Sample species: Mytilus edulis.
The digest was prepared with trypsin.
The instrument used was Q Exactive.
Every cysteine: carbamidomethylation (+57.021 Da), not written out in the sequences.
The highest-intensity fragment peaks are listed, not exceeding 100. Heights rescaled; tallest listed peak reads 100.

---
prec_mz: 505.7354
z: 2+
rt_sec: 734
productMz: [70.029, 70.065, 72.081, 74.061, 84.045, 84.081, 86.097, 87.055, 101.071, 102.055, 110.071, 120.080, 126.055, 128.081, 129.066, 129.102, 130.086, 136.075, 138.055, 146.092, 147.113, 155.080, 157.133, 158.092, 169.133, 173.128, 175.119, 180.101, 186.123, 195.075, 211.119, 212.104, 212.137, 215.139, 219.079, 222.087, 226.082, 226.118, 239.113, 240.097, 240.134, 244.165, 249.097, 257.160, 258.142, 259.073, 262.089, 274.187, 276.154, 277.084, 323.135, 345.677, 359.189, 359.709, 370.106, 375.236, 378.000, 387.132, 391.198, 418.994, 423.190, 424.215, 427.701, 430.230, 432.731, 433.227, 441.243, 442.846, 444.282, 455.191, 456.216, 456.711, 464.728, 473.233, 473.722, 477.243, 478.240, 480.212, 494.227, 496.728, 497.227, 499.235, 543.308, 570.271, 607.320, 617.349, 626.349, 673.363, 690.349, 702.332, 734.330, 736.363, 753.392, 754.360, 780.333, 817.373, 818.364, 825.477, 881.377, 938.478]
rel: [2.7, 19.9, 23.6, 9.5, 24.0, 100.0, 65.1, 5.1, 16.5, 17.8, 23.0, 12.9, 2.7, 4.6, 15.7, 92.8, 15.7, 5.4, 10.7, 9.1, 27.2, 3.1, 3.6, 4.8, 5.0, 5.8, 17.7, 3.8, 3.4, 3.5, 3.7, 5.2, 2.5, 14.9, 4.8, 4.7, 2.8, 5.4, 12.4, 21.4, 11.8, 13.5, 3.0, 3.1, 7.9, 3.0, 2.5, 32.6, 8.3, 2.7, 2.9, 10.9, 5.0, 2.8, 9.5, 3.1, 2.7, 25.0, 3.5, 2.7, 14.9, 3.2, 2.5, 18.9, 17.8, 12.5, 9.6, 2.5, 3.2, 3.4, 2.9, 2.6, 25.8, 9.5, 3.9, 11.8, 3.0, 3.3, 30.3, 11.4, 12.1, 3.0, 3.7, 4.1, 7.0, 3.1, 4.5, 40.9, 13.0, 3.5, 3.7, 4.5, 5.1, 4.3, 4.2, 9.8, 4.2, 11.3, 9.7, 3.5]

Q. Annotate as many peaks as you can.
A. y1 +K 147.113 | y2 +E 276.154 | y3 +M[+15.9949] 423.190 | y4 +A 494.227 | y1-H2O 129.102 | y1-NH3 130.086 | y2-H2O 258.142 | y4-CH4SO 430.230 | y6-CH4SO 690.349 | b2-H2O 239.113 | b2-NH3 240.097 | b3-NH3 387.132 | b4-H2O 499.235 | b5-H2O 570.271 | a1 101.071 | prec-H2O++ 496.728 | prec-NH3++ 497.227 | E-H2O immonium 84.045 | K-NH3 immonium 84.081 | L/I immonium 86.097 | E immonium 102.055

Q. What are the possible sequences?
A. QQM[+15.9949]IAM[+15.9949]EK
Chance of being right: 99%
Other candidates: n/a

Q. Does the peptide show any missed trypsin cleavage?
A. No missed sites.

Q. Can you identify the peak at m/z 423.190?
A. The annotation at m/z 423.190 is y3, which stands for the last 3 residues (MEK), charge 1+.

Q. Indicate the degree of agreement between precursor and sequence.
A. Calc. m/z 505.7359, error -1.0 ppm.

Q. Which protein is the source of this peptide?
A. Neural proliferation differentiation and control protein 1 (MEDL_7891, A0A8S3QCA6), residues 222 to 229.